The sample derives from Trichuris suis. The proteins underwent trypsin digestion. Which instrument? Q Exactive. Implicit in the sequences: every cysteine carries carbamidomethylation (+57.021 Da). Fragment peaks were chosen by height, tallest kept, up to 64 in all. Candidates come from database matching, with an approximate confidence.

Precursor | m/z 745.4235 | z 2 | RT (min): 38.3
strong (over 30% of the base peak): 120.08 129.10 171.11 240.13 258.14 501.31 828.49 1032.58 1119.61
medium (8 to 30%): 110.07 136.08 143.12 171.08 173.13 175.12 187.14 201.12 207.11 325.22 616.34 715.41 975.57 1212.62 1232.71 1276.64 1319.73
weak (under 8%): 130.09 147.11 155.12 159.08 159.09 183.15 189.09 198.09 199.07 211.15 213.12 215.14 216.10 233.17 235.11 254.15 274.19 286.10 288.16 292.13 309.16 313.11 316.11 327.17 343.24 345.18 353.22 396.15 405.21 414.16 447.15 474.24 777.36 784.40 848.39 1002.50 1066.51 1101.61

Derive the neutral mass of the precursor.
1488.832 Da. Working: subtract the proton mass 1.00728 from the m/z, then multiply by 2.

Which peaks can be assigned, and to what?
y1 +R 175.12, y2 +V 274.19, y4 +NI 501.31, y5 +D 616.34, y6 +V 715.41, y7 +L 828.49, y8 +F 975.57, y9 +G 1032.58, y10 +S 1119.61, y11 +I 1232.71, y12 +S 1319.73, b2 +VA 171.11, b3 +S 258.14, y10-H2O 1101.61, b3-H2O 240.13, b4-H2O 353.22, a2 143.12, internal AS 159.08, internal SI-CO 173.13, internal SI 201.12, internal SIS 288.16, internal SGF 292.13, internal SISG 345.18, internal ISGF 405.21, imm F 120.08

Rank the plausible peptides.
VASISGFLVDNIVR
Est. probability: 99%
Likely also present: ESNTSFSFNMEDALKPIFAATSHM(+15.99)SAK, charge 4, m/z 745.10; its peaks: y1 147.11, y7 777.36, y8 848.39, y10 1066.51, y12 1276.64